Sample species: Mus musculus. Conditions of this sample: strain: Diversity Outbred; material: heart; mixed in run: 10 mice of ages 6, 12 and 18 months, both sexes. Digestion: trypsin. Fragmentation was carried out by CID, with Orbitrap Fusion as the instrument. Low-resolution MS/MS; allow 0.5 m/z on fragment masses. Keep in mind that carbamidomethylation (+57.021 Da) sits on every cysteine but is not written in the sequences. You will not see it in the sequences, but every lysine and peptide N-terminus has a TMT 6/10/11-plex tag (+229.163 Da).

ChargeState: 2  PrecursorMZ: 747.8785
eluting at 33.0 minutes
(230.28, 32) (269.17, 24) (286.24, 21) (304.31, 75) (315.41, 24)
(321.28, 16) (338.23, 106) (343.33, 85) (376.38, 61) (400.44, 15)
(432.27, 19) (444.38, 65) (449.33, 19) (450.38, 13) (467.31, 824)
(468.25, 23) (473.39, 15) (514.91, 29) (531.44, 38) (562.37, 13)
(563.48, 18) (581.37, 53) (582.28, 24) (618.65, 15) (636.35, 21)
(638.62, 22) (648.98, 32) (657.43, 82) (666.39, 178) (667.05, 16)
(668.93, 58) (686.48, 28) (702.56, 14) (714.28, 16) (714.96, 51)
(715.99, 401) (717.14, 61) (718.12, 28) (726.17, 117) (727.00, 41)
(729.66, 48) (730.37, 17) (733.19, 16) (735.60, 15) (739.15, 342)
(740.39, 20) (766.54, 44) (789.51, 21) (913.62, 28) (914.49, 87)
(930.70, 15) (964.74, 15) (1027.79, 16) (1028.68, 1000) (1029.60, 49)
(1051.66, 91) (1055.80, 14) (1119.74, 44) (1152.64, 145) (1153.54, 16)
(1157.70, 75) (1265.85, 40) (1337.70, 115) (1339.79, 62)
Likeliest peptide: ITHGQFDERY (prob. 0.99)
PTMs: only the fixed ones | Molecular formula: C64[13C]4H100N17[15N]O20 | Calculated mass: 1493.7466 Da | Precursor error: -2.8 ppm | Intensity explained: 62% | Bonds covered: 8 of 9 | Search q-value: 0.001 | Protein: Creatine kinase S-type, mitochondrial (Ckmt2, Q6P8J7) | Position in protein: 150-159 | Peptide ends: one end was not made by the enzyme | Order not fixed by the main ion series: G4-Q5
Peak labels: 315.41 -> a1, 338.23 -> y2, 343.33 -> b1, 444.38 -> b2, 467.31 -> y3, 468.25 -> y3 isotope, 563.48 -> b3-H2O, 581.37 -> b3, 657.43 -> b9 2+, 739.15 -> precursor-H2O 2+, 766.54 -> b5, 913.62 -> b6, 914.49 -> y7, 1028.68 -> b7, 1029.60 -> b7 isotope, 1051.66 -> y8, 1152.64 -> y9, 1153.54 -> y9 isotope, 1157.70 -> b8